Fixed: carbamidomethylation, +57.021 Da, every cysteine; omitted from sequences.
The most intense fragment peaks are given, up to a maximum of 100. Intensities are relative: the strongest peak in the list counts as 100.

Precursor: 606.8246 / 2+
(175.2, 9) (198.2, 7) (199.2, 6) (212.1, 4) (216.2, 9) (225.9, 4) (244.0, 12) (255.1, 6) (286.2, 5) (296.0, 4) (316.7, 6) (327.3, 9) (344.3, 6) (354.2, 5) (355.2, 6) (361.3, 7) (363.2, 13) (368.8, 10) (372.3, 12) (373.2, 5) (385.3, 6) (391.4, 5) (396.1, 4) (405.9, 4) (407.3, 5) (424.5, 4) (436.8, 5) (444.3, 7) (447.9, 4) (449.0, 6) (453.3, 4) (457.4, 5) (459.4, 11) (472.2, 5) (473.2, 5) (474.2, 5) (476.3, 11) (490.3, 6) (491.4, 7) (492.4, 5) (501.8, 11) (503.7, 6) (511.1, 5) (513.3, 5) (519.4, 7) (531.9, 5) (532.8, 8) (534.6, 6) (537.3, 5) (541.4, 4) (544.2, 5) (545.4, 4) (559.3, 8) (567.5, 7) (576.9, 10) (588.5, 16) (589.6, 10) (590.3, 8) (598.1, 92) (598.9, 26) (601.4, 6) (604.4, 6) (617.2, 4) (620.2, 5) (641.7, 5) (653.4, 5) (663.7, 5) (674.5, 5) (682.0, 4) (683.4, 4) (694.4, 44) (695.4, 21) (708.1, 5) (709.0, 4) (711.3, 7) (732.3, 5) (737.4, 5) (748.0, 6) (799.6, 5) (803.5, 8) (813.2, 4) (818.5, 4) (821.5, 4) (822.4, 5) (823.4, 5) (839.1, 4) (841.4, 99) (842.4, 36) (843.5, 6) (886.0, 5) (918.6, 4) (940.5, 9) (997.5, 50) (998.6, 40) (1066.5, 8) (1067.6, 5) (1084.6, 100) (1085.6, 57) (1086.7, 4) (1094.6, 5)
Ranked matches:
- KSGVFSMISTR: 99%
Modifications: none; Chemical formula: C52H89N15O16S; Calculated monoisotopic mass: 1211.6332 Da; Precursor error: +1.2 ppm; Matched intensity: 60%; Backbone bonds with an ion: 8 of 10; Residues the ladder does not order: S6-M7, S9-T10
What each peak is: 175.2: y1 | 198.2: b2-H2O | 216.2: b2 | 255.1: b3-H2O | 344.3: a4 | 354.2: b4-H2O | 355.2: b4-NH3 | 363.2: y3 | 372.3: b4 | 476.3: y4 | 519.4: b5 | 588.5: b6-H2O | 590.3: y5-NH3 | 598.1: prec-H2O²⁺ | 694.4: y6 | 695.4: y6+i | 737.4: b7 | 841.4: y7 | 842.4: y7+i | 940.5: y8 | 997.5: y9 | 998.6: y9+i | 1066.5: y10-H2O | 1084.6: y10 | 1085.6: y10+i

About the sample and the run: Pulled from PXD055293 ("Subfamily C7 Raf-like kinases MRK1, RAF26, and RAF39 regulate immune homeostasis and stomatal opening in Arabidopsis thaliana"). The biological material was derived from Arabidopsis thaliana. Conditions of this sample: extract: anti-GFP immunoprecipitation. Cleaved with trypsin. The measurements were made on Orbitrap Fusion. Low-resolution MS/MS; allow 0.5 m/z on fragment masses.